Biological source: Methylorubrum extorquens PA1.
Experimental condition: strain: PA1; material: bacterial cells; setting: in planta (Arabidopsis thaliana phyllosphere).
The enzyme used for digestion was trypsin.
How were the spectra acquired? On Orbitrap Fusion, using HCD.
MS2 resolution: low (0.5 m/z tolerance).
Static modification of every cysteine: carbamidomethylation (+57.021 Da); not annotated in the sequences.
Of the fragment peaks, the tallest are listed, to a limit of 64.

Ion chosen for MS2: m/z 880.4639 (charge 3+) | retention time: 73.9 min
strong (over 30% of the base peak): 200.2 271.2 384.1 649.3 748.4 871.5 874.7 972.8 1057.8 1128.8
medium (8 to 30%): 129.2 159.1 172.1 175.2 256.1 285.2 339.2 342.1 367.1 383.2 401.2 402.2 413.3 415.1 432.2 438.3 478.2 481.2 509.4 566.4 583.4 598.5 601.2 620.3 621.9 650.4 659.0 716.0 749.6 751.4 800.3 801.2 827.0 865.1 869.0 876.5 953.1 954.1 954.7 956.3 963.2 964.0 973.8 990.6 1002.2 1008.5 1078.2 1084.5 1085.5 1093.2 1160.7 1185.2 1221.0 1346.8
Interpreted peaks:
y1 +R	175.2
y4 +SGL	432.2
y6 +CG	649.3
y7 +V	748.4
y8 +Q	876.5
y9 +N	990.6
y11 +GL	1160.7
y12 +W	1346.8
y18 2+	972.8
y20 2+ +GI	1057.8
y21 2+ +A	1093.2
y22 2+ +A	1128.8
y23 2+ +I	1185.2
y24 2+ +A	1221.0
b2 +QA	200.2
b3 +A	271.2
b4 +I	384.1
b7 +AAG	583.4
b4-NH3	367.1
b5-NH3	438.3
b7-NH3	566.4
a2	172.1
precursor-H2O 3+	874.7
imm. W	159.1
y6 13C	650.4
Call: QAAIAAGIPEKATAWGLNQVCGSGLR (confidence 0.99)
Precursor mass error: +1.9 ppm | Bond coverage: 15 of 25 | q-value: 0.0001 | Measured neutral mass: 2638.370 Da